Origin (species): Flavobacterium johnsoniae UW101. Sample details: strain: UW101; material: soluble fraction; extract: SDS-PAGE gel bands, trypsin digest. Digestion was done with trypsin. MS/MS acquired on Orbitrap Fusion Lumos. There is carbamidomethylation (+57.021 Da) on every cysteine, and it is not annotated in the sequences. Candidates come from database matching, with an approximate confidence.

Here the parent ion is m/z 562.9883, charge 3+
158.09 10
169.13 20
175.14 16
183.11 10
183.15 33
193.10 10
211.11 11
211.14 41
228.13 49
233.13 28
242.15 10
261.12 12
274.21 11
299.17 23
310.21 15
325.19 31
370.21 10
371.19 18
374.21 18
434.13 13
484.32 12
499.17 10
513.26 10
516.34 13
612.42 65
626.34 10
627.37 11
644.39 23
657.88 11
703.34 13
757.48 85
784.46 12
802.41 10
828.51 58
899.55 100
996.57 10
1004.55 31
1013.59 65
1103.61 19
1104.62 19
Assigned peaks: y5 612.42; y7 784.46; y9 1004.55; y10 1103.61; b2 261.12; b3 374.21; b3-CH4SO 310.21; a2 233.13; y10 isotope 1104.62
Candidate: M(ox)ILPIVGYGDPVLRK (confidence 0.90)
Mods: oxidation on M1 | Precursor error: -6.4 ppm | Explained intensity: 22% | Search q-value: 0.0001 | Species: Flavobacterium johnsoniae